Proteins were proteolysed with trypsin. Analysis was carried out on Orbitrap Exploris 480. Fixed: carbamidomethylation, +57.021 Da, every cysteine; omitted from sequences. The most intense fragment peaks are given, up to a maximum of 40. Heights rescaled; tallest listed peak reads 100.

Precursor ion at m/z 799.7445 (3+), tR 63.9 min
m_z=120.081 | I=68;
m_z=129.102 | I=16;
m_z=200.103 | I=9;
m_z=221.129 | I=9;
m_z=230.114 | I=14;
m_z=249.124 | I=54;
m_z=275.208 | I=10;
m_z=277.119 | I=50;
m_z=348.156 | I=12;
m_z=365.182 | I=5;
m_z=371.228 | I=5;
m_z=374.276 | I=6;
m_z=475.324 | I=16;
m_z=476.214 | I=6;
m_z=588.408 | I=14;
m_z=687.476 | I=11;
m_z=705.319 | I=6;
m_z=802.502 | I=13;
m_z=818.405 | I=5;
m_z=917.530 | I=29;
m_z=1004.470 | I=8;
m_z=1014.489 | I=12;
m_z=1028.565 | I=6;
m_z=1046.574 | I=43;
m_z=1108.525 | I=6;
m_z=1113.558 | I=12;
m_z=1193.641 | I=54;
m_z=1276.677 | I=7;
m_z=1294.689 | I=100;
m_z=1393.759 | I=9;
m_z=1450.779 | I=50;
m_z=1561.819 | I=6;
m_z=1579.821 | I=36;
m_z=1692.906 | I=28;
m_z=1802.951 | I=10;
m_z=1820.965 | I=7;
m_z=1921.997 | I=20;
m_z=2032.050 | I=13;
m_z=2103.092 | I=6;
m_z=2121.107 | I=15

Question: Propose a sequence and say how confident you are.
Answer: FEAQTQLEGVTFEDDVLTVKK
Chance of being right: 99%

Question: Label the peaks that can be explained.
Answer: 1294.689 [y11]; 120.081 [imm F]; 1193.641 [y10]; 249.124 [a2]; 277.119 [b2]; 1450.779 [y13]; 1046.574 [y9]; 1579.821 [y14]; 917.530 [y8]; 1692.906 [y15]; 1921.997 [y17]; 475.324 [y4]; 129.102 [y1-H2O]; 2121.107 [y19]; 588.408 [y5]; 230.114 [int. QT]; 802.502 [y7]; 2032.050 [y18-H2O]; 348.156 [b3]; 687.476 [y6]; 275.208 [y2]; 1802.951 [y16-H2O]; 1393.759 [y12]; 200.103 [int. AQ]; 1004.470 [b9]; 1276.677 [y11-H2O]; 1820.965 [y16]; 705.319 [b6]; 2103.092 [y19-H2O]; 1561.819 [y14-H2O]; 1028.565 [y9-H2O]; 476.214 [b4]; 374.276 [y3]; 818.405 [b7]